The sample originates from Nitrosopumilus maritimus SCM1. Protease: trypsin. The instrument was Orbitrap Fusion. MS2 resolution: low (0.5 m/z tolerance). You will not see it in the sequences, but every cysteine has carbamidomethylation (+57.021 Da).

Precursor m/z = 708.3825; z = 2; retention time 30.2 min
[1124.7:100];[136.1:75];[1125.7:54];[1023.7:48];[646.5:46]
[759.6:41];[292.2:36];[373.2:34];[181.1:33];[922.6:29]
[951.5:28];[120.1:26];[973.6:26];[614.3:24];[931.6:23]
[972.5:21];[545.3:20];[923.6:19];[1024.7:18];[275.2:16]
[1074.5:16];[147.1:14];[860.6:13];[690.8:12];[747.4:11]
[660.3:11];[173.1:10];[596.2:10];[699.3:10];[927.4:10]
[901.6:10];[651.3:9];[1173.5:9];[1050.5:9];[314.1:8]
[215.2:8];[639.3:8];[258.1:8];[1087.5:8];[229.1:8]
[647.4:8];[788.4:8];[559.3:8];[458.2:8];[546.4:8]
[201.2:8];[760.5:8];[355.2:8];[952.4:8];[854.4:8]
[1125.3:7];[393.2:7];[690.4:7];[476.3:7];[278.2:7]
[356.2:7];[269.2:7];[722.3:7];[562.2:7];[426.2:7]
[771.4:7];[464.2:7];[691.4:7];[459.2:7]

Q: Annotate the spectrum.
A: 545.3 y(5) | 646.5 y(6) +T | 759.6 y(7) +L | 922.6 y(8) +Y | 1023.7 y(9) +T | 1124.7 y(10) +T | 292.2 b(2) +YQ | 393.2 b(3) +T | 275.2 b(2)-NH3 | 476.3 b(4)-H2O | 639.3 b(5)-H2O | 854.4 b(7)-NH3 | 699.3 p-H2O^2+ | 546.4 y(5) isotope | 647.4 y(6) isotope | 760.5 y(7) isotope | 923.6 y(8) isotope | 1024.7 y(9) isotope

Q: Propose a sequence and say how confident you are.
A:
* YQTTYLTGSLIR [0.99]

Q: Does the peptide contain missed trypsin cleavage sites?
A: No, none.

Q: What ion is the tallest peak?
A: The ion at m/z 1124.7 is y(10), corresponding to the last 10 residues (TTYLTGSLIR), charge 1+.

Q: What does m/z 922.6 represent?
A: That's y(8) at m/z 922.6, in other words the last 8 residues (YLTGSLIR), charge 1+.

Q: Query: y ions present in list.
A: y5, y6, y7, y8, y9 and y10.